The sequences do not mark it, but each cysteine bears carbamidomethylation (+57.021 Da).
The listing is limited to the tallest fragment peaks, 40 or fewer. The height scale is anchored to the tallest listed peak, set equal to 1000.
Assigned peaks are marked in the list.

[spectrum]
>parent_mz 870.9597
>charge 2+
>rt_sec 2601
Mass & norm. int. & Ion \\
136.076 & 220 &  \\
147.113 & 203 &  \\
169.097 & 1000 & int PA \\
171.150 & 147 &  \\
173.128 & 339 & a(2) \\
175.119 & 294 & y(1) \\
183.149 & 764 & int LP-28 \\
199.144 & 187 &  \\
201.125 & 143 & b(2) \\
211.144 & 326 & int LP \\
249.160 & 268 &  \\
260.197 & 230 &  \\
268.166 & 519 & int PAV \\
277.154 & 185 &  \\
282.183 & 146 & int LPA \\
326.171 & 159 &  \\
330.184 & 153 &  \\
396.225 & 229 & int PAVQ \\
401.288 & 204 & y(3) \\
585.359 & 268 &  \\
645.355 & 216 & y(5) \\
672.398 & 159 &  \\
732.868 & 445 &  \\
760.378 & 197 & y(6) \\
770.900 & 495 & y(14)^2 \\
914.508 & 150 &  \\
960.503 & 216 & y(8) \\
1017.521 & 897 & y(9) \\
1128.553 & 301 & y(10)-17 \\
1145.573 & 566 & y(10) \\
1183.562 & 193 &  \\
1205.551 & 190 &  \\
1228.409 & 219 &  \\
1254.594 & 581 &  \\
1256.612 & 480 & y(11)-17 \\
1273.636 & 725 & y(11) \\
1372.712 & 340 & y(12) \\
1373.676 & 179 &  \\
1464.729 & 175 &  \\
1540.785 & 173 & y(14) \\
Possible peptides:
1. SLPAVQQGSLDEDLIR - almost certain
Calculated monoisotopic mass: 1739.9054 Da
Mass error: -0.3 ppm
Matched intensity: 67%
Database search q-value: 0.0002
Protein match: Ubiquitin-like modifier-activating enzyme 1 (UBA1, A3KMV5)
Location: 369-384
Measured neutral mass: 1739.905 Da
Residues whose order the peaks leave open: S1-L2, P3-A4, S9-L10, E12-D13

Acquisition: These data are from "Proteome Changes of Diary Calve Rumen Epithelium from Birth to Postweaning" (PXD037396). The sample under study is from Bos taurus. Digested with trypsin. Spectra were acquired by HCD fragmentation; the instrument was Q Exactive HF.